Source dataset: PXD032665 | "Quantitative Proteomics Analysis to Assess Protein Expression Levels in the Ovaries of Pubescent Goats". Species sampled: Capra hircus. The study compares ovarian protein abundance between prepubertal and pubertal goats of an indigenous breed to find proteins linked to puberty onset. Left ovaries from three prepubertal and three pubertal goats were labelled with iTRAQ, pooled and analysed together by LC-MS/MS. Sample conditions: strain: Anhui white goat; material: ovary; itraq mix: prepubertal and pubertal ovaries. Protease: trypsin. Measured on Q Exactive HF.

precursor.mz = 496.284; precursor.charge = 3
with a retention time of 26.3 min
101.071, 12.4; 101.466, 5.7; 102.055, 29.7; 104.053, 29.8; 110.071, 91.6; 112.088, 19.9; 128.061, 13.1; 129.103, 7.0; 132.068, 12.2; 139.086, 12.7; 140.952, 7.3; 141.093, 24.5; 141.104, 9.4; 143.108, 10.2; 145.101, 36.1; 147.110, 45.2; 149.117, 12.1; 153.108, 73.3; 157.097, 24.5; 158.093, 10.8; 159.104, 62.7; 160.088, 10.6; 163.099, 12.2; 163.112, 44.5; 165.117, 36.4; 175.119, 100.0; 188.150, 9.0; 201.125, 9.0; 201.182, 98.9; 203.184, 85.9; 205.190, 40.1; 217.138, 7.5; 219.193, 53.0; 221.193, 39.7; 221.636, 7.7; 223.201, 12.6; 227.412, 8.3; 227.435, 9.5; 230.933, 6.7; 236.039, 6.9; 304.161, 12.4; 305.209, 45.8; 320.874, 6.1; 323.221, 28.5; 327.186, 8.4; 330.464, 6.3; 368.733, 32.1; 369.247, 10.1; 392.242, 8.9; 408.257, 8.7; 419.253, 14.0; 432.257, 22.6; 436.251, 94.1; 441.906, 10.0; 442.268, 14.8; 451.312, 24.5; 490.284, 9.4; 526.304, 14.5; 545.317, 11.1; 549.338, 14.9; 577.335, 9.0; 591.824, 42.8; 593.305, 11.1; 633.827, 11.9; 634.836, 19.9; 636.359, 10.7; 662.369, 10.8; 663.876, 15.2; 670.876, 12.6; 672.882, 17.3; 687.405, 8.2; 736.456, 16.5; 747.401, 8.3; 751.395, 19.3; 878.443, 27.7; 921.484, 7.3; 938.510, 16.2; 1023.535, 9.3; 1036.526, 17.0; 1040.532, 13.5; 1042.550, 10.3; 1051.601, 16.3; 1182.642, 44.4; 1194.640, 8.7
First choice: (itraq8)-MLSDK(itraq8)ER
Assignment confidence: 0.99
Lower-ranked matches: none close
Chemical formula: C49[13C]14H111N17[15N]2O19S
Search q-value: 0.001
Precursor neutral mass: 1485.830 Da
Annotated peaks: y(1) (175.119); y(2) (304.161); y(3) (736.456); y(3)++ (368.733); y(5) (938.510); y(6) (1051.601); y(6)++ (526.304); b(1) (436.251); b(2) (549.338); b(3) (636.359); b(4) (751.395); y(1)-NH3 (158.093); y(5)-NH3 (921.484); a(1) (408.257); prec-H2O+++ (490.284); E immonium (102.055); M immonium (104.053); R-NH3 immonium (112.088); intact tag (305.209)